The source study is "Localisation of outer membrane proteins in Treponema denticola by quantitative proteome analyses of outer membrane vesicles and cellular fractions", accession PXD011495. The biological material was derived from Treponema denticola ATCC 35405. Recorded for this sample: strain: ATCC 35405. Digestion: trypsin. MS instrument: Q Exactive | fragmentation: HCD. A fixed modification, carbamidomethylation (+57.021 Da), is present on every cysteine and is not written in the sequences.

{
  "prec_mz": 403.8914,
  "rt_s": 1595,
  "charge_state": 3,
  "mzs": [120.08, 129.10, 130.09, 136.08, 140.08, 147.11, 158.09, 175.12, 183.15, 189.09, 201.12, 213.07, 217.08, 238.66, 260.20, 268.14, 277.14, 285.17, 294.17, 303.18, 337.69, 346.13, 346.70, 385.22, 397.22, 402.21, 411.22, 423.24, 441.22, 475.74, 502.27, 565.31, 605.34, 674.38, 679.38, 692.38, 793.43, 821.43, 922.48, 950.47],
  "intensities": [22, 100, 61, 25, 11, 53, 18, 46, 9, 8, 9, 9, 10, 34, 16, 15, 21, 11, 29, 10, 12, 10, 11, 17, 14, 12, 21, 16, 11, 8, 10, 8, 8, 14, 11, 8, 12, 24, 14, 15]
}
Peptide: HRPLTSEEIK 99%
Modifications: none; Elemental formula: C52H88N16O17; Theoretical neutral mass: 1208.6513 Da; Matched intensity: 62%; Bonds covered: 6 of 9; Organism: Treponema denticola; Neutral mass: 1208.652 Da; Order not fixed by the main ion series: H1-R2, P3-T5
Fragment assignments: 129.10 y1-H2O, 130.09 y1-NH3, 147.11 y1, 189.09 int. TS, 217.08 int. SE, 260.20 y2, 277.14 b2-NH3, 294.17 b2, 303.18 b5^2, 337.69 b6-H2O^2, 346.13 int. SEE, 346.70 b6^2, 402.21 b7-H2O^2, 411.22 b7^2, 475.74 b8^2, 605.34 prec^2, 674.38 b6-H2O, 692.38 b6, 793.43 a7, 821.43 b7, 922.48 a8, 950.47 b8